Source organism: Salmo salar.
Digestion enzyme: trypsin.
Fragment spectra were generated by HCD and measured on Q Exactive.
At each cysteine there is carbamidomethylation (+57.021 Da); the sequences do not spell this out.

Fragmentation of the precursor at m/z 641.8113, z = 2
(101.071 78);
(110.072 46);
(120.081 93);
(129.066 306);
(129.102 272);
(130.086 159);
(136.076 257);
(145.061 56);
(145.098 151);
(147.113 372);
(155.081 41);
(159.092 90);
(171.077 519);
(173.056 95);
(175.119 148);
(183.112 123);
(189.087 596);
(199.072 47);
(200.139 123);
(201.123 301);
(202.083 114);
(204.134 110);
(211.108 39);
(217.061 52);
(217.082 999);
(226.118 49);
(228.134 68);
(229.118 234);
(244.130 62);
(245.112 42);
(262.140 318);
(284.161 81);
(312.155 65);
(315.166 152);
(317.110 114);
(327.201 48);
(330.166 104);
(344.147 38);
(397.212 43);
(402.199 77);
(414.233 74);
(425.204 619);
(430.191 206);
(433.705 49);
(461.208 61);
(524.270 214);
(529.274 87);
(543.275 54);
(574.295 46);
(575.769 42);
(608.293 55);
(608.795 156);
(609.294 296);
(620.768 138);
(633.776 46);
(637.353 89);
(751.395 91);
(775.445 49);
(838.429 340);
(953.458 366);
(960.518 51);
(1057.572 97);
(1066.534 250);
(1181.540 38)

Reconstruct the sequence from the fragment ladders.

The precursor at m/z 641.8113, charge 2+, has a neutral mass of 1281.608 Da.

Stepping through the y ions from the C-terminus, beginning from water plus a proton (19.018):
y1 147.113: +128.095 = K
y2 262.140: +115.027 = D
y3 425.204: +163.064 = Y
y4 524.270: +99.066 = V
y5 637.353: +113.083 = L/I
y6 751.395: +114.042 = N
y7 838.429: +87.034 = S
y8 953.458: +115.029 = D
y9 1066.534: +113.076 = L/I
MH+ minus the last y ion: 216.08 = a gap consistent with D + T, or E + S

b ladder as read from the N-terminus, with a proton (1.007) as the base:
b2 217.082: +216.075 = a gap consistent with D + T, or E + S
b3 330.166: +113.084 = L/I

The steps fix (216.075 Da)LDSNLVYDK, where a mass stands for residues that they leave open. Any L could be I.

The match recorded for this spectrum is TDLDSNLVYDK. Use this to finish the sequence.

Gap 216.075 -> TD (216.075)
Its calculated mass is 1281.609 Da, and the precursor gives 1281.608.

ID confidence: 99%
Fragment ions:
217.082  b2
425.204  y3
189.087  a2
147.113  y1
953.458  y8
838.429  y7
262.140  y2
201.123  internal DL-CO
129.102  y1-H2O
136.076  Imm-Y
1066.534  y9
229.118  internal DL
524.270  y4
430.191  internal LDSN
130.086  y1-NH3
315.166  internal SNL
200.139  internal NL-CO
202.083  internal SN
317.110  internal DSN
330.166  b3
751.395  y6
637.353  y5
414.233  internal SNLV
228.134  internal NL
312.155  b3-H2O
244.130  y2-H2O
327.201  internal NLV
199.072  b2-H2O
245.112  y2-NH3
344.147  internal DLD